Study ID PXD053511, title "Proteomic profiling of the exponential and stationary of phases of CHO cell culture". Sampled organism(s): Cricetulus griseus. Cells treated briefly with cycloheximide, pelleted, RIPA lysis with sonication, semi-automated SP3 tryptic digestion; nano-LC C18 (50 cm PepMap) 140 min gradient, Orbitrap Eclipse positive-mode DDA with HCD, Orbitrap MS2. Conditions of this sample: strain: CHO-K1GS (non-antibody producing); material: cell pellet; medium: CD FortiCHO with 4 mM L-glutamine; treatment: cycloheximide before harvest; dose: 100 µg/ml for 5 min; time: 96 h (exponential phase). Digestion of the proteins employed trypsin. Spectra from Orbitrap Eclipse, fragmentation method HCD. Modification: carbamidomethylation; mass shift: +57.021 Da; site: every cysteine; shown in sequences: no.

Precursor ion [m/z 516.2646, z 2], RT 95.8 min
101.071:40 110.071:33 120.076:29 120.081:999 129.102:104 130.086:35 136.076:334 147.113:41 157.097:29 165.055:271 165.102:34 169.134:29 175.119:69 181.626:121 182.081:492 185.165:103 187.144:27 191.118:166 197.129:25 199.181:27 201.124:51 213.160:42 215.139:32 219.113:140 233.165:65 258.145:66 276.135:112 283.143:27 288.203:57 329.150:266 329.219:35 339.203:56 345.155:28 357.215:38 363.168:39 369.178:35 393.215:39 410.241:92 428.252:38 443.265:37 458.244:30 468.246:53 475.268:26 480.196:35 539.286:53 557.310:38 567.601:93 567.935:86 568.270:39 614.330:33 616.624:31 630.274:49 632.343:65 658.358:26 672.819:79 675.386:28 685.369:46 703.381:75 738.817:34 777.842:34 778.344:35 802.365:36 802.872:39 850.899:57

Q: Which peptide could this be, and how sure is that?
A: FQSLGVAFY, probability 99%

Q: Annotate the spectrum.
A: 101.071 = immonium Q, 120.081 = immonium F, 129.102 = internal GV-28, 136.076 = immonium Y, 157.097 = internal GV, 182.081 = y1, 191.118 = internal AF-28, 201.124 = internal SL, 219.113 = internal AF, 258.145 = internal SLG, 276.135 = b2, 329.150 = y2, 345.155 = b3-18, 357.215 = internal SLGV, 363.168 = b3, 458.244 = b4-18, 614.330 = b6-18, 632.343 = b6, 675.386 = a7, 685.369 = b7-18, 703.381 = b7

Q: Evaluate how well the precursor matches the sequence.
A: Computed m/z 516.2635, giving +2.2 ppm error.

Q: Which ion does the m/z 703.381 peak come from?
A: Peak m/z 703.381 -> b7: the first 7 residues (FQSLGVA), charge 1+.